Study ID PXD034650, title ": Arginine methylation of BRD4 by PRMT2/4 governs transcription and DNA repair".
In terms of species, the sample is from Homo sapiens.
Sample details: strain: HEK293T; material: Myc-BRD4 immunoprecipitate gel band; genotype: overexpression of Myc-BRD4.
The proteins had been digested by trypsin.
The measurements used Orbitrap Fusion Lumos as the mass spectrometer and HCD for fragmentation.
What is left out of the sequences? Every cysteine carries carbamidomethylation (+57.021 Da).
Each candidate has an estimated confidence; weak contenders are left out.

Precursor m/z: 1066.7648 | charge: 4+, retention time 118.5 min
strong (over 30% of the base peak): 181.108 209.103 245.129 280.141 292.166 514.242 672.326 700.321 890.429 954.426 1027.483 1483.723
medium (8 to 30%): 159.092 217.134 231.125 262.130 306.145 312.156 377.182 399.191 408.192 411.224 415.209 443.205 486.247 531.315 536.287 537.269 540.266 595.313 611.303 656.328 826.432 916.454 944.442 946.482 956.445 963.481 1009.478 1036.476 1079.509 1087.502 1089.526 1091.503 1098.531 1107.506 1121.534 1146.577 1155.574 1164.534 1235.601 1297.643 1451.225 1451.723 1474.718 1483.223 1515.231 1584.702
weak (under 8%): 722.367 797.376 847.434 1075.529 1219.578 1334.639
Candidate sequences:
1. HAAYAWPFYKPVDVEALGLHDYCDIIKHPM[+15.9949]DM[+15.9949]STIK [0.90]
PTMs: oxidation on M30 and oxidation on M32
Molecular formula: C195H287N47O55S3
Theoretical neutral mass: 4263.0268 Da
Intensity explained: 78%
Bonds covered: 12 of 35
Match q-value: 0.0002
From protein: Bromodomain-containing protein 4 (BRD4, O60885)
Residues whose order the peaks leave open: H1-A2, P11-I26, K27-H28, P29-D31, M32-K36
Identified fragments: y5 at 595.313; y8 at 954.426; y10 at 1219.578; y26(2+) at 1515.231; b2 at 209.103; b3 at 280.141; b4 at 443.205; b5 at 514.242; b6 at 700.321; b7 at 797.376; b7(2+) at 399.191; b8 at 944.442; b9 at 1107.506; b10 at 1235.601; y5-64 at 531.315; y8-64 at 890.429; y9-64 at 1027.483; y26-64(2+) at 1483.223; b3-18 at 262.130; a2 at 181.108; a4 at 415.209; a5 at 486.247; a6 at 672.326; a8 at 916.454; a9 at 1079.509; internal-PF-28 at 217.134; internal-PF at 245.129; internal-YK at 292.166; internal-AAY at 306.145; internal-PVD at 312.156; internal-AAYA at 377.182; internal-PFY at 408.192; internal-PVDV at 411.224; internal-PFYK at 536.287; internal-PVDVE at 540.266; internal-PVDVEA at 611.303; immonium W at 159.092; y26-64(2+)+i at 1483.723